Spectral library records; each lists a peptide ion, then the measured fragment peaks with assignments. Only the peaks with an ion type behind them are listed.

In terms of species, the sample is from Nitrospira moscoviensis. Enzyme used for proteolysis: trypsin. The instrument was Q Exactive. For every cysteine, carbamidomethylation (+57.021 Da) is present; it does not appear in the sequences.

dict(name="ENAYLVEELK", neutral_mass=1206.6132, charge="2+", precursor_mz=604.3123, masses=[964.527, 893.492, 730.431, 617.348, 518.280, 500.267, 471.240, 460.179, 389.236, 372.174, 371.226, 358.160, 342.200, 315.129, 297.118, 260.196, 244.091, 226.081, 147.112, 136.075, 130.086, 129.102, 102.055, 86.097, 84.081, 84.045], heights=[11, 20, 36, 32, 21, 9, 10, 8, 10, 6, 11, 16, 6, 14, 33, 28, 24, 40, 25, 100, 11, 28, 16, 31, 22, 22], assignment=["y8", "y7", "y6", "y5", "y4", "y4-H2O", "int LVEE", "b4-H2O", "y3", "int EEL", "y3-H2O", "int VEE", "int LVE", "b3", "b3-H2O", "y2", "b2", "b2-H2O", "y1", "imm(Y)", "y1-NH3", "y1-H2O", "a1", "imm(L/I)", "imm(K-NH3)", "imm(E-H2O)"])
Probability correct: 99%